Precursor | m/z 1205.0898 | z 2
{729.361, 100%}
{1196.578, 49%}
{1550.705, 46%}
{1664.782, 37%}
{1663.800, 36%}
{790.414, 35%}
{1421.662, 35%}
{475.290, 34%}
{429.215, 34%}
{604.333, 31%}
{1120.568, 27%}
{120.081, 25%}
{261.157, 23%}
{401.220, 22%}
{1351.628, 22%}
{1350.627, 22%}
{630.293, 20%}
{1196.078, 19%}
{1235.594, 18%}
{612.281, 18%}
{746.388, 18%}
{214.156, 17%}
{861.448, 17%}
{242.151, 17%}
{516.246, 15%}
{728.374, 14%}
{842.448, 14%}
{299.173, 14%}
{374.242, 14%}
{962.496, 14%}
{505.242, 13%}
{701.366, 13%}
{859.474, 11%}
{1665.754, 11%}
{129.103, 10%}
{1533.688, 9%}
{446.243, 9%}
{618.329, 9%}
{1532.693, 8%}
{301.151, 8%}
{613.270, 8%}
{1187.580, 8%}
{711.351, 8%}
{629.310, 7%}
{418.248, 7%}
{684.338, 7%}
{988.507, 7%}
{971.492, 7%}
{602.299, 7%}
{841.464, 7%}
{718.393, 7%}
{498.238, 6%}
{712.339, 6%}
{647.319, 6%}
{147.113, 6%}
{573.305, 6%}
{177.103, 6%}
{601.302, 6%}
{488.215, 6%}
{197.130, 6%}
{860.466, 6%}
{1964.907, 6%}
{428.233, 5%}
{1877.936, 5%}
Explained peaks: 147.113 [y1+ +K], 261.157 [y2+ +N], 374.242 [y3+ +L], 475.290 [y4+ +T], 604.333 [y5+ +E], 790.414 [y6+ +W], 861.448 [y7+ +A], 962.496 [y8+ +T], 1120.568 [y10+ +GT], 1235.594 [y11+ +D], 1350.627 [y12+ +D], 1421.662 [y13+ +A], 1550.705 [y14+ +E], 1663.800 [y15+ +I], 242.151 [b2+ +QL], 299.173 [b3+ +G], 446.243 [b4+ +F], 647.319 [b6+ +SN], 746.388 [b7+ +V], 859.474 [b8+ +I], 988.507 [b9+ +E], 129.103 [y1-H2O+], 1532.693 [y14-H2O+], 1533.688 [y14-NH3+], 428.233 [b4-H2O+], 429.215 [b4-NH3+], 516.246 [b5-NH3+], 629.310 [b6-H2O+], 630.293 [b6-NH3+], 728.374 [b7-H2O+], 729.361 [b7-NH3+], 841.464 [b8-H2O+], 842.448 [b8-NH3+], 971.492 [b9-NH3+], 214.156 [a2+], 418.248 [a4+], 718.393 [a7+], 1196.078 [precursor-H2O++], 1196.578 [precursor-NH3++], 301.151 [SNV internal], 488.215 [TAWE internal], 120.081 [imm. F], 1351.628 [y12+ isotope]
Best match: QLGFSNVIEADDGTTAWETLNK, almost certain
Mods: none; Chemical formula: C105H161N27O38; Share of listed intensity explained: 80%; Measured neutral mass: 2408.165 Da; Order not fixed by the main ion series: Q1-L2, S5-N6, G13-T14

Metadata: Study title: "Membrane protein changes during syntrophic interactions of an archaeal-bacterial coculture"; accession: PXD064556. Organisms in this study: Nitratidesulfovibrio vulgaris str. Hildenborough and Methanococcus maripaludis S2. The digesting enzyme was trypsin. Peptides were fragmented with HCD and the spectra were recorded on Orbitrap Exploris 480.